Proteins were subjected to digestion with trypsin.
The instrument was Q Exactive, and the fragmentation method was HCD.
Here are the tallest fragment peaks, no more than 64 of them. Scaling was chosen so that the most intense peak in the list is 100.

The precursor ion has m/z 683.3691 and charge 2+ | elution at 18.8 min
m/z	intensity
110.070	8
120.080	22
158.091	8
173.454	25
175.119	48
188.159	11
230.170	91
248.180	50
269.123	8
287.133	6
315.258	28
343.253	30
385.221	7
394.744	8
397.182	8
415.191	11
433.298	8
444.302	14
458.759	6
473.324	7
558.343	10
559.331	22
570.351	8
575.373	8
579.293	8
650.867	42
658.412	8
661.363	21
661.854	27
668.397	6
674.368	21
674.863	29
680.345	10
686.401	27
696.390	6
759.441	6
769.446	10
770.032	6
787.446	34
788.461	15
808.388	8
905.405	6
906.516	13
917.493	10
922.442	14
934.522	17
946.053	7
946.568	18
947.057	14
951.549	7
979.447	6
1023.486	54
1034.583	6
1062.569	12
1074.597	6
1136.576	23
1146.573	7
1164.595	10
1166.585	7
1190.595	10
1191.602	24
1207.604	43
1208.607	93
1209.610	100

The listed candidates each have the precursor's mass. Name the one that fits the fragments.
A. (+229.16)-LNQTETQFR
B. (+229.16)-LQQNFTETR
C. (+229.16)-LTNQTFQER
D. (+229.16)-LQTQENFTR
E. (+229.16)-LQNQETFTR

Result: C, (+229.16)-LTNQTFQER. Matched b and y ions by option: 6 for A, 4 for B, 14 for C, 4 for D and 4 for E.

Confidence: 0.99
Peaks accounted for: [(120.080, "F immonium"), (158.091, "y1-NH3"), (175.119, "y1"), (230.170, "tag ion"), (287.133, "y2-NH3"), (315.258, "a1"), (343.253, "b1"), (415.191, "y3-NH3"), (444.302, "b2"), (558.343, "b3"), (579.293, "y4"), (668.397, "b4-H2O"), (674.368, "p-H2O++"), (674.863, "p-NH3++"), (680.345, "y5"), (686.401, "b4"), (769.446, "b5-H2O"), (787.446, "b5"), (808.388, "y6"), (905.405, "y7-NH3"), (917.493, "b6-NH3"), (922.442, "y7"), (934.522, "b6"), (1023.486, "y8"), (1034.583, "a7"), (1062.569, "b7"), (1191.602, "b8")]